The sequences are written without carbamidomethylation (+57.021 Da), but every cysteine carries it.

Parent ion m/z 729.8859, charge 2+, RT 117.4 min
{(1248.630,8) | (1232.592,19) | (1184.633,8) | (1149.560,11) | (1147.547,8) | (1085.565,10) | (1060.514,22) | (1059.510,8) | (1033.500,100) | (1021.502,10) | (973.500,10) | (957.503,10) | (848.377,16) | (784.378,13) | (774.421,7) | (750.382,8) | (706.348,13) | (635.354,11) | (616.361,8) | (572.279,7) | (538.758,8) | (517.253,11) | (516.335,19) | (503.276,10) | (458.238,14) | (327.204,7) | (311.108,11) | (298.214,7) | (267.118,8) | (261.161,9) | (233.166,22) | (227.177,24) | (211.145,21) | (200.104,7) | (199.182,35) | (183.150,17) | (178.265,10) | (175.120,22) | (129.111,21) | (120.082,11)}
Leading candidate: LIAQPADDLAFER, probability 99%
Chemical formula: C65H103N17O21 | Calculated mass: 1457.7514 Da | Precursor error: +4.0 ppm | Explained intensity: 46% | Bonds covered: 6 of 12 | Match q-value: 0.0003 | Protein match: DNA 3'-5' helicase (uvrD2, Q2K6E9) | Location: 437-449 | Protein's organism: Rhizobium etli | Measured neutral mass: 1457.757 Da
Fragment annotation:
{(1248.630,8) (?) | (1232.592,19) (y11) | (1184.633,8) (?) | (1149.560,11) (?) | (1147.547,8) (?) | (1085.565,10) (?) | (1060.514,22) (?) | (1059.510,8) (?) | (1033.500,100) (y9) | (1021.502,10) (?) | (973.500,10) (?) | (957.503,10) (?) | (848.377,16) (y7-NH3) | (784.378,13) (?) | (774.421,7) (?) | (750.382,8) (y6) | (706.348,13) (?) | (635.354,11) (y5) | (616.361,8) (?) | (572.279,7) (y10-H2O^2) | (538.758,8) (?) | (517.253,11) (y9^2) | (516.335,19) (?) | (503.276,10) (?) | (458.238,14) (?) | (327.204,7) (?) | (311.108,11) (?) | (298.214,7) (b3) | (267.118,8) (?) | (261.161,9) (?) | (233.166,22) (?) | (227.177,24) (b2) | (211.145,21) (?) | (200.104,7) (internal-AQ) | (199.182,35) (a2) | (183.150,17) (?) | (178.265,10) (?) | (175.120,22) (y1) | (129.111,21) (?) | (120.082,11) (imm(F))}

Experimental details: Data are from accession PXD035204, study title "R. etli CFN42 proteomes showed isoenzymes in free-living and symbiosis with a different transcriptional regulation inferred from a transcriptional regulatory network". The sample material stems from Rhizobium etli CFN 42. Comparative proteomics of Rhizobium etli CFN42 grown free-living for 6 h in ammonium-succinate minimal medium versus bacteroids isolated from Phaseolus vulgaris nodules at 18 days post-inoculation. Protein profiles were used to identify condition-specific isoenzymes and to infer transcriptional regulatory networks for each state. Recorded for this sample: strain: CFN42; material: bacteroids from root nodules; setting: symbiosis with Phaseolus vulgaris; time: 18 days post-inoculation. The sample was digested using trypsin. Spectra were acquired by HCD fragmentation; the instrument was LTQ.